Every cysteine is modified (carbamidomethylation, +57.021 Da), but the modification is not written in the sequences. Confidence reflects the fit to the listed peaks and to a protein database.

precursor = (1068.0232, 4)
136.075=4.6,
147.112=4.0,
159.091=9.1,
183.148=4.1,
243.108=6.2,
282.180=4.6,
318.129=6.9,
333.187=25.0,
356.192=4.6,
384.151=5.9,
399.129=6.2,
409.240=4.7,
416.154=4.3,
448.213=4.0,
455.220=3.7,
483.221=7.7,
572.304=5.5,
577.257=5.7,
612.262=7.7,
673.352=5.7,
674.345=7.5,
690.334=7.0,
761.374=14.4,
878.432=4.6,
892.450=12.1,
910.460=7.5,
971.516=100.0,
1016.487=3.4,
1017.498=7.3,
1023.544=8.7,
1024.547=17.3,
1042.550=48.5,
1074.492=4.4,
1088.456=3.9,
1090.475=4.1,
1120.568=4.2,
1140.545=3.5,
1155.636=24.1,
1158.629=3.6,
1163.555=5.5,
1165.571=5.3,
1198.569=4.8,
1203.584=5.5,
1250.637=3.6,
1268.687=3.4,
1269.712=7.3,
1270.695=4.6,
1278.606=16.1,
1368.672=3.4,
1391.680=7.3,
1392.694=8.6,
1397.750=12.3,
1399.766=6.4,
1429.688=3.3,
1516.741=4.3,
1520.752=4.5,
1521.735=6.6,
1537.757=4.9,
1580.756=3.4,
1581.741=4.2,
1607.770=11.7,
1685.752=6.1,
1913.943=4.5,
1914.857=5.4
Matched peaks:
y3+	333.19
y4+	448.21
y5+	577.26
y6+	690.33
y7+	761.37
y9+	971.52
y10+	1042.55
y11+	1155.64
y13+	1397.75
y38++++	1017.50
b3+	318.13
b9+	910.46
b10+	1023.54
y10-H2O+	1024.55
b9-H2O+	892.45
int. IAP	282.18
int. PGDN	384.15
int. PGDNV	483.22
int. PGDNVE	612.26
Assignment: TTDVTGVVHLPEGTEM[Oxidation]VMPGDNVEM[Oxidation]TVELIAPIAIEDGTR, possible; alternatively TTDVTGVVHLPEGTEMVM[Oxidation]PGDNVEM[Oxidation]TVELIAPIAIEDGTR, unlikely; alternatively TTDVTGVVHLPEGTEM[Oxidation]VM[Oxidation]PGDNVEMTVELIAPIAIEDGTR, unlikely
Same sequence; the site is what is uncertain.
Source protein: Elongation factor Tu (tuf, P64028)
Position in protein: 335-374

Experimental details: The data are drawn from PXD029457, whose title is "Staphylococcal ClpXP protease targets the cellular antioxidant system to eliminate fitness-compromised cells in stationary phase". The sample comes from Staphylococcus aureus. Digestion protease: trypsin. Mass spectrometer: Orbitrap Fusion Lumos.